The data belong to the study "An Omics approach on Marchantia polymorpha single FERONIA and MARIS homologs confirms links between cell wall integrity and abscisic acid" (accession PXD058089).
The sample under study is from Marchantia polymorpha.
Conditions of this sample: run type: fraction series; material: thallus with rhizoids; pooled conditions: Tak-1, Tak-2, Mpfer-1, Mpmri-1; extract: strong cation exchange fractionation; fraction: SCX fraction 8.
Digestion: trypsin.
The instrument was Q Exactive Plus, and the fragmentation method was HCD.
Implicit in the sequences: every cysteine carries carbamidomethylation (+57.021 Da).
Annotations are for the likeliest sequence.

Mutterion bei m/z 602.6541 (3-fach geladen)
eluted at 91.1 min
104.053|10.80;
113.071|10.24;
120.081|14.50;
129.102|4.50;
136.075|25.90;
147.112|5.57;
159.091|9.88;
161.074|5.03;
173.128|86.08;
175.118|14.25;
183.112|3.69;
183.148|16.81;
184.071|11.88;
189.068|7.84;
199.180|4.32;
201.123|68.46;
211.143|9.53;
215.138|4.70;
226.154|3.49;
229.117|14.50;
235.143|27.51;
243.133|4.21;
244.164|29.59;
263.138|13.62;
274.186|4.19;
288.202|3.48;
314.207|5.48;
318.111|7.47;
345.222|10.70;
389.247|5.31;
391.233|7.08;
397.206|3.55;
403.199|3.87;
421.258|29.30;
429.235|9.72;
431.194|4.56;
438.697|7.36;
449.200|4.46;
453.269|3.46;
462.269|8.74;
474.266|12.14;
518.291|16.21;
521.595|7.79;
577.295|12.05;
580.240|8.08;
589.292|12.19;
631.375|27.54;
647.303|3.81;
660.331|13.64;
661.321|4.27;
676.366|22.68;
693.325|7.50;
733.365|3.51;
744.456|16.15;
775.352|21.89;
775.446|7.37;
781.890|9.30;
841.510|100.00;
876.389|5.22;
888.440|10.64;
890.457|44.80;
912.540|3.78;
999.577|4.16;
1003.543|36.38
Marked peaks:
  175.118 y1
  288.202 y2
  389.247 y3
  518.291 y4
  631.375 y5
  744.456 y6
  841.510 y7
  421.258 y7(2+)
  912.540 y8
  999.577 y9
  263.138 b2
  449.200 b4
  580.240 b5
  693.325 b6
  431.194 b4-H2O
  876.389 b8-H2O
  235.143 a2
  318.111 int ADM
  453.269 int PLLE
  104.053 imm(M)
  136.075 imm(Y)
ID: YVADMINSAPLLETLR - 99%
Calculated mass: 1804.9393 Da | Error: +0.6 ppm | Share of listed intensity explained: 36% | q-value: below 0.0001 | Measured neutral mass: 1804.940 Da | Order taken from the database: Y1-V2, A3-D4
Another precursor seems to contribute: GMLWETSLLDADEGIR (3+, m/z 602.63): b2 189.068, y3 345.222, y4 474.266, y5 589.292, y6 660.331, y7 775.352, y8 888.440